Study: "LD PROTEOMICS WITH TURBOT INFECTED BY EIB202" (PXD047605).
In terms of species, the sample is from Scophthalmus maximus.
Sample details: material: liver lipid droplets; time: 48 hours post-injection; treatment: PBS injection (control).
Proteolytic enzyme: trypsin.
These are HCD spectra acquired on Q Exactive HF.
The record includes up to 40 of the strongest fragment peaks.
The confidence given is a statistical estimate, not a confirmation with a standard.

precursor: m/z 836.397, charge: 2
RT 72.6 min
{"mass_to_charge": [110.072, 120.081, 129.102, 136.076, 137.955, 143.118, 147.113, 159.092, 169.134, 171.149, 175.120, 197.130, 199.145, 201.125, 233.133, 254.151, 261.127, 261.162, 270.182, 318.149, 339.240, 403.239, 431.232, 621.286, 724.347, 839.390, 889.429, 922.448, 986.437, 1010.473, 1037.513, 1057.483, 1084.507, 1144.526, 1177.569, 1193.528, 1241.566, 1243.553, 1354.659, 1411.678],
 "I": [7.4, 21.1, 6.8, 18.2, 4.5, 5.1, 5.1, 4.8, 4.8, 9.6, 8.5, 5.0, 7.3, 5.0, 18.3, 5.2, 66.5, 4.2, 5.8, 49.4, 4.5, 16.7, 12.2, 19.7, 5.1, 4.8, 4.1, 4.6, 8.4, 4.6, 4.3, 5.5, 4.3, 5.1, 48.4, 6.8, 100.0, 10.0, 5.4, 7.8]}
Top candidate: M[Oxidation]LGLPSAFDMM[Oxidation]LTGR
Certainty: 55%
Alternatives: M[Oxidation]LGLPSAFDM[Oxidation]MLTGR 45%
Same sequence; the site is what is uncertain.
Precursor neutral mass: 1670.779 Da
Explained peaks (first sequence):
ion	m/z
F immonium	120.081
y1	175.120
b2-CH4SO	197.130
a2	233.133
b3-CH4SO	254.151
b2	261.127
b3	318.149
a4	403.239
b4	431.232
y11++	621.286
y6	724.347
y7	839.390
y8-CH4SO	922.448
y8	986.437
y9	1057.483
y10	1144.526
y11-CH4SO	1177.569
y11	1241.566
y12	1354.659
y13	1411.678